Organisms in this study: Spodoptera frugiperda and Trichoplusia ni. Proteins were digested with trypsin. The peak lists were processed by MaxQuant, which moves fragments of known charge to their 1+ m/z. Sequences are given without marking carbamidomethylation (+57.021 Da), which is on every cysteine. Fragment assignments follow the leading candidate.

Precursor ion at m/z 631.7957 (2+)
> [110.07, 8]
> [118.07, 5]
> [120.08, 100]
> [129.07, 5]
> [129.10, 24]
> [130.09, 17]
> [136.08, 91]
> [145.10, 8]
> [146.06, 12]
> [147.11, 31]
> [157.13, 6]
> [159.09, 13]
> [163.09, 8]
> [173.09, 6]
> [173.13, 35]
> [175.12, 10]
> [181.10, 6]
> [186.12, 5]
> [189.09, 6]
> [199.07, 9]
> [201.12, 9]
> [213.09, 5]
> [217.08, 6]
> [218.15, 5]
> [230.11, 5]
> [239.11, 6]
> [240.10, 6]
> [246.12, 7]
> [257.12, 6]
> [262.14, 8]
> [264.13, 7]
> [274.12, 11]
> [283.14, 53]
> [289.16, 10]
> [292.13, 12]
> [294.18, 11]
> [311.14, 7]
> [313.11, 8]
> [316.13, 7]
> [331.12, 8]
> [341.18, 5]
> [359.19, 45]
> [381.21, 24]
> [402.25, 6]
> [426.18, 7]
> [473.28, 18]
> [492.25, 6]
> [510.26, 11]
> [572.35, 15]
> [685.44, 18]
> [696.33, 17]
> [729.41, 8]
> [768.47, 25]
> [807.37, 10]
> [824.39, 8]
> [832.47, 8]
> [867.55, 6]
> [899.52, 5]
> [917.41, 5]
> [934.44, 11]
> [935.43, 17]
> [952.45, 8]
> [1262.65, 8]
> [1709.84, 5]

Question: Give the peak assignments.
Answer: {"147.11": "y1 +K", "294.18": "y2 +F", "381.21": "y3 +S", "510.26": "y4 +E", "696.33": "y5 +W", "824.39": "y6 +Q", "952.45": "y7 +Q", "311.14": "b2 +FY", "129.10": "y1-H2O", "130.09": "y1-NH3", "492.25": "y4-H2O", "807.37": "y6-NH3", "934.44": "y7-H2O", "935.43": "y7-NH3", "283.14": "a2", "189.09": "int. ES-CO", "199.07": "int. ES-H2O", "217.08": "int. ES", "257.12": "int. QQ", "264.13": "int. YQ-CO", "292.13": "int. YQ", "316.13": "int. WE", "120.08": "imm. F", "136.08": "imm. Y", "159.09": "imm. W"}

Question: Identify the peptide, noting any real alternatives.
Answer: FYQQWESFK
Match confidence: high, 99%

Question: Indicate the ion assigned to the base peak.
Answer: At m/z 120.08 the ion is imm. F, which denotes the immonium ion of phenylalanine.

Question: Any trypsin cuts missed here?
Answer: The peptide contains none.

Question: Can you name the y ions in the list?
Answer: y1, y2, y3, y4, y5, y6 and y7.